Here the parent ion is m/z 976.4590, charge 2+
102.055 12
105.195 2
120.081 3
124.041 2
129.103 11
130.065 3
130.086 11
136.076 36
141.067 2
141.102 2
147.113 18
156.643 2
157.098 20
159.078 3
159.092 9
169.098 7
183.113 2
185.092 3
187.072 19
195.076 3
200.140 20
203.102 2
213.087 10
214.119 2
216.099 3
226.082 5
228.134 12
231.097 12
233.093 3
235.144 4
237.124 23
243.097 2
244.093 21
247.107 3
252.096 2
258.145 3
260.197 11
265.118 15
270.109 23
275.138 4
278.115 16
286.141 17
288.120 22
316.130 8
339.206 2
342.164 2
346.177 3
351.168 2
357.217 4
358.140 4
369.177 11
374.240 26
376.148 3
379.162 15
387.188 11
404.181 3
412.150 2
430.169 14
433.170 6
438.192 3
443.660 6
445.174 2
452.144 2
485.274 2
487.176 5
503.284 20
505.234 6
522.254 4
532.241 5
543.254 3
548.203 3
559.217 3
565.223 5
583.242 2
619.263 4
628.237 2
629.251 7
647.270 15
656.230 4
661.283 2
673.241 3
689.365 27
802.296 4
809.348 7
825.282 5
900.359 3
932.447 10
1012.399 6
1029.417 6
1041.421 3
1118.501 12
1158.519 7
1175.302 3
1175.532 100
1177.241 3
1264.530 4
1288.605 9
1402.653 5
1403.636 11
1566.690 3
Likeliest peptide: VGETYNIGGENEWENIK
Conf.: 99%
Modified residues: none; Molecular formula: C85H126N22O31; Precursor mass error: +3.8 ppm; Bonds covered: 13 of 16; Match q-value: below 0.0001; Neutral mass: 1950.903 Da; Order not shown by the fragments: V1-G2, G9-E10, N11-E12
Ion assignments:
1175.532 → y10+
136.076 → Imm-Y
689.365 → y5+
374.240 → y3+
237.124 → TY-CO internal
270.109 → GET-H2O internal
288.120 → GET internal
244.093 → EN internal
200.140 → NI-CO internal
157.098 → b2+
503.284 → y4+
187.072 → GE internal
147.113 → y1+
286.141 → b3+
278.115 → YN internal
379.162 → TYN internal
647.270 → b6-NH3+
265.118 → TY internal
430.169 → NEW internal
231.097 → ET internal
1118.501 → y9+
228.134 → NI internal
102.055 → Imm-E
129.103 → a2+
387.188 → b4+
260.197 → y2+
130.086 → y1-NH3+
369.177 → b4-H2O+
213.087 → ET-H2O internal
932.447 → y7+
1288.605 → y11+
159.092 → Imm-W
316.130 → EW internal
1158.519 → y10-NH3+
1402.653 → y12+
226.082 → EN-H2O internal
532.241 → b5-H2O+
357.217 → y3-NH3+
216.099 → EN-CO internal
247.107 → TY-H2O internal
543.254 → WENI internal
258.145 → a3+
559.217 → ENEW internal
159.078 → GE-CO internal
485.274 → y4-H2O+
445.174 → EWE internal
203.102 → ET-CO internal

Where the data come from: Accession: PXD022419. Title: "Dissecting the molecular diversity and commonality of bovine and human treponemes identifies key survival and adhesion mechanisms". Sample details: material: cell pellet. Digest: trypsin. Analysis was carried out on Q Exactive.